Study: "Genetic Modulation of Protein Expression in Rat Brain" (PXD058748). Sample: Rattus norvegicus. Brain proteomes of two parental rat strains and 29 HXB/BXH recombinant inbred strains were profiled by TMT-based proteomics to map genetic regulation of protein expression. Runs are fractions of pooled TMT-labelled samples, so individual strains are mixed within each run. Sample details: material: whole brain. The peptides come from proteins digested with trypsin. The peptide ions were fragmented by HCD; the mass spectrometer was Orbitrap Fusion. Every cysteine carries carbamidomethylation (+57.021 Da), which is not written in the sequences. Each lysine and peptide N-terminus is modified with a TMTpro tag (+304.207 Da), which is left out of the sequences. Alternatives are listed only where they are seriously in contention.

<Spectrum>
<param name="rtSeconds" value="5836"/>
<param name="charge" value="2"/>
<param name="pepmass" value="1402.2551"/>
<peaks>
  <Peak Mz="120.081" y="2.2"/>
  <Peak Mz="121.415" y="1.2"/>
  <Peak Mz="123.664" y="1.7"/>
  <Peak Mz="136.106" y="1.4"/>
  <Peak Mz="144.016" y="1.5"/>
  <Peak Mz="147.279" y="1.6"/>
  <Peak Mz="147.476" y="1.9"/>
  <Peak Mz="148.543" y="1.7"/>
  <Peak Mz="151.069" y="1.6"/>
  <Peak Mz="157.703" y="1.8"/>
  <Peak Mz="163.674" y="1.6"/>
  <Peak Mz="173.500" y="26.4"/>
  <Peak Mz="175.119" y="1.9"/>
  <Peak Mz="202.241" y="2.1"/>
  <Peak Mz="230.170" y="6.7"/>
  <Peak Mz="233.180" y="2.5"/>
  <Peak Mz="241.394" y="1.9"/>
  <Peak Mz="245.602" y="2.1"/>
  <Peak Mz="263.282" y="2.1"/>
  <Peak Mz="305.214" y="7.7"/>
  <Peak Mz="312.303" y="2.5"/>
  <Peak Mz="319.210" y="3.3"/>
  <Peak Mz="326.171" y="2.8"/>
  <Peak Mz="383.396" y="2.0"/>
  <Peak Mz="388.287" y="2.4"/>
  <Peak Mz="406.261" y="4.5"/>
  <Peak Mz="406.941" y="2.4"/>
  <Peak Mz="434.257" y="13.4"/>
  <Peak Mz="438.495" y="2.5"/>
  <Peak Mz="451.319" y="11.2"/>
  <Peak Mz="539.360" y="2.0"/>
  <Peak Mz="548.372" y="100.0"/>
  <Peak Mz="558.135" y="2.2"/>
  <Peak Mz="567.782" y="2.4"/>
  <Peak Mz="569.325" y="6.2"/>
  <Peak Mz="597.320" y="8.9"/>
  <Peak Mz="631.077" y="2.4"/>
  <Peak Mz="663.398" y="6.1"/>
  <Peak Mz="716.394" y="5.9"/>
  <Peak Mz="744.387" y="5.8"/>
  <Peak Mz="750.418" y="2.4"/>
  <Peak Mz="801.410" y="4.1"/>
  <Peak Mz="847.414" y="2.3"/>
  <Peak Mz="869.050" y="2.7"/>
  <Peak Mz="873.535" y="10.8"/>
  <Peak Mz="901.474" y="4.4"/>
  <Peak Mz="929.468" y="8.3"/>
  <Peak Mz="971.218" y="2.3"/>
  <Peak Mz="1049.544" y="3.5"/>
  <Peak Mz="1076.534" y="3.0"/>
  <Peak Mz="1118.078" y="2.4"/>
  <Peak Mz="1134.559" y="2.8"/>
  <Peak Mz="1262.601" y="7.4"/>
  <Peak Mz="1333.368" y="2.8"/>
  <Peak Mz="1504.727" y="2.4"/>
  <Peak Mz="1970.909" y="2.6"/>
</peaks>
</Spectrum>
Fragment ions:
120.081 Imm-F
305.214 intact tag
326.171 internal-PID
406.261 a1
434.257 b1
451.319 y1
548.372 y2
569.325 a2
597.320 b2
663.398 y3
716.394 a3
744.387 b3
801.410 b4
873.535 y5
901.474 a5
929.468 b5
1076.534 b6
1262.601 b8
1504.727 b10
Peptide: EYFGQFGEIEAIELPIDPK [almost certain]
Monoisotopic mass: 2802.4977 Da; Share of listed intensity explained: 66%; Backbone bonds with an ion: 12 of 18; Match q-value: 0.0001